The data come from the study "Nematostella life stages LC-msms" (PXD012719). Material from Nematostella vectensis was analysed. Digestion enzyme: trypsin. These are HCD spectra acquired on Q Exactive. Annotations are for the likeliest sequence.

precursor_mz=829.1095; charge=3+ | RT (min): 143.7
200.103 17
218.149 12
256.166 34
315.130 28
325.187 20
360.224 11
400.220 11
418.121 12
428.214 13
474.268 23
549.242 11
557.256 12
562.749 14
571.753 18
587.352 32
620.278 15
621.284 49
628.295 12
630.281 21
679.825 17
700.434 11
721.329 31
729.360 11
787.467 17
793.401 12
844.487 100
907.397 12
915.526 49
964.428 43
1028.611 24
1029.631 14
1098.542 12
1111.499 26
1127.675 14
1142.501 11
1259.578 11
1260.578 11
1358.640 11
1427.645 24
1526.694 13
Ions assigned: b(2)+ = 200.103, y(2)+ = 218.149, b(3)+ = 315.130, y(4)+ = 360.224, a(4)+ = 400.220, b(4)+ = 428.214, y(5)+ = 474.268, b(5)+ = 557.256, y(6)+ = 587.352, b(6)+ = 628.295, y(7)+ = 700.434, y(8)+ = 787.467, y(9)+ = 844.487, y(10)+ = 915.526, y(11)+ = 1028.611, y(12)+ = 1127.675, b(12)-H2O+ = 1142.501, b(13)+ = 1259.578, b(13)+ isotope = 1260.578, b(14)+ = 1358.640
Plausible peptides:
1. AQDIEAGDGTTTVVVIAGSLLNAAAK - 99%
Elemental formula: C106H181N29O39 | Theoretical neutral mass: 2484.3071 Da | Error: -0.2 ppm | Intensity explained: 51% | Backbone bonds with an ion: 16 of 25 | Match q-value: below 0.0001 | Order not fixed by the main ion series: A1-Q2, G7-V13, A25-K26